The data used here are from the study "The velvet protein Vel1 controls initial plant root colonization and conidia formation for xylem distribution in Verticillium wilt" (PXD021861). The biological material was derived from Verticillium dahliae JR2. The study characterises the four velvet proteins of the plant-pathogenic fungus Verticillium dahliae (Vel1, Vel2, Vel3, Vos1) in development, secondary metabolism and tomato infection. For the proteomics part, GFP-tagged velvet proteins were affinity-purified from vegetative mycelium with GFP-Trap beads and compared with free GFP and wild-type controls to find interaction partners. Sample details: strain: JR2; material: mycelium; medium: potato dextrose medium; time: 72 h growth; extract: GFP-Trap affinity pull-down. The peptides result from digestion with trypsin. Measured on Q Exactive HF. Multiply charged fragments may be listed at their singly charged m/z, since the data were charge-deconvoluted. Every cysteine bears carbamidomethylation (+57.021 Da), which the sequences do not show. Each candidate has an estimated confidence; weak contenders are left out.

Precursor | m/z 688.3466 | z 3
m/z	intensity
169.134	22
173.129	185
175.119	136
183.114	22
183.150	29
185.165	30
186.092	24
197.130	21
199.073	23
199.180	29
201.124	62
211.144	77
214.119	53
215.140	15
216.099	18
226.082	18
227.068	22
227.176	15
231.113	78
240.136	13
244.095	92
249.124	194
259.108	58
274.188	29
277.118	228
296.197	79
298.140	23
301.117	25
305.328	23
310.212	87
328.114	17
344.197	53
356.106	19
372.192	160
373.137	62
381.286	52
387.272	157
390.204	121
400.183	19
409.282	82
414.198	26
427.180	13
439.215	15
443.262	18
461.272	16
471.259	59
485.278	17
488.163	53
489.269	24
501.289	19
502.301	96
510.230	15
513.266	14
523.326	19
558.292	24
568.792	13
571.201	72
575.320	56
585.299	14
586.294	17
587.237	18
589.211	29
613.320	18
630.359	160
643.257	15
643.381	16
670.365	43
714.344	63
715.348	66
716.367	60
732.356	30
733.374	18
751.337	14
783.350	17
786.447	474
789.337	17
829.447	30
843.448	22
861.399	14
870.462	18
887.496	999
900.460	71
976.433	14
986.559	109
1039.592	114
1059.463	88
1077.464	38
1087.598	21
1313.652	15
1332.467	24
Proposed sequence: EFLVNEEDTVTVGQDIVR [99%]
Mods: none; Molecular formula: C89H143N23O33; Matched intensity: 70%; Observed mass: 2062.018 Da; Residues the ladder does not order: E1-F2, N5-E6
Marked peaks: internal TV-CO = 173.129 | y1 = 175.119 | internal TV-H2O = 183.114 | internal TV = 201.124 | internal VN = 214.119 | internal NE-CO = 216.099 | internal NE-H2O = 226.082 | internal NE = 244.095 | a2 = 249.124 | b2-H2O = 259.108 | y2 = 274.188 | b2 = 277.118 | internal GQD = 301.117 | y6++ = 344.197 | b3-H2O = 372.192 | internal NEE = 373.137 | y3 = 387.272 | b3 = 390.204 | internal VGQD = 400.183 | internal GQDI = 414.198 | b4-H2O = 471.259 | y4-NH3 = 485.278 | internal NEED = 488.163 | b4 = 489.269 | y4 = 502.301 | b5-H2O = 585.299 | b5-NH3 = 586.294 | y5 = 630.359 | b6-H2O = 714.344 | b6 = 732.356 | y7 = 786.447 | b7 = 861.399 | y8-NH3 = 870.462 | y8 = 887.496 | b8 = 976.433 | y9 = 986.559 | b9-H2O = 1059.463 | b9 = 1077.464